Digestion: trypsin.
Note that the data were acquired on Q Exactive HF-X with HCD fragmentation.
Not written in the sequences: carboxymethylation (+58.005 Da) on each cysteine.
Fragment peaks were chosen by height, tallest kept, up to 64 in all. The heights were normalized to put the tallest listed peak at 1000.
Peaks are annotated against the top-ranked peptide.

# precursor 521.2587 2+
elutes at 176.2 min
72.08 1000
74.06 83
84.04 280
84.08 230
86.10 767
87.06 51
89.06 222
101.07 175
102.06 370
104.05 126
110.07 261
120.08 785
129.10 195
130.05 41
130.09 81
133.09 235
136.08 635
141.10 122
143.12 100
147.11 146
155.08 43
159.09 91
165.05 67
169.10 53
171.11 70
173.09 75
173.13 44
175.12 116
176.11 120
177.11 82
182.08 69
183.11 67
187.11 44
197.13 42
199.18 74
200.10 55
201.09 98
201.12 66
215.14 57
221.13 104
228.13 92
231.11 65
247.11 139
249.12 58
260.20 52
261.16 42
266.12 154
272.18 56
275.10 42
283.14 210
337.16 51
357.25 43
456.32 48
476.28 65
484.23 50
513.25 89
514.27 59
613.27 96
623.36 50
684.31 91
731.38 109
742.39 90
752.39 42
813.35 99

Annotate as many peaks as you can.
- 147.11: y(1) +K
- 260.20: y(2) +I
- 456.32: y(4) +PV
- 731.38: y(7) +GGC
- 129.10: y(1)-H2O
- 130.09: y(1)-NH3
- 283.14: a(2)
- 197.13: PV internal
- 72.08: V immonium
- 84.08: K-NH3 immonium
- 86.10: L/I immonium
- 120.08: F immonium
- 136.08: Y immonium

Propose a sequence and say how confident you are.
YFGGCPVIK
Estimated confidence: 95%

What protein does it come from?
ATP-dependent RNA helicase DHX30 (Dhx30, Q99PU8, Mus musculus), residues 625 to 633 (shared; other genes: 2).

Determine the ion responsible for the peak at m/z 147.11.
Peak m/z 147.11 -> y(1): the last residue (K), charge 1+.

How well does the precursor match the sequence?
Theoretical m/z 521.2573; mass error +2.6 ppm.

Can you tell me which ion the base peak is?
Identity of m/z 72.08: V immonium - the immonium ion of valine.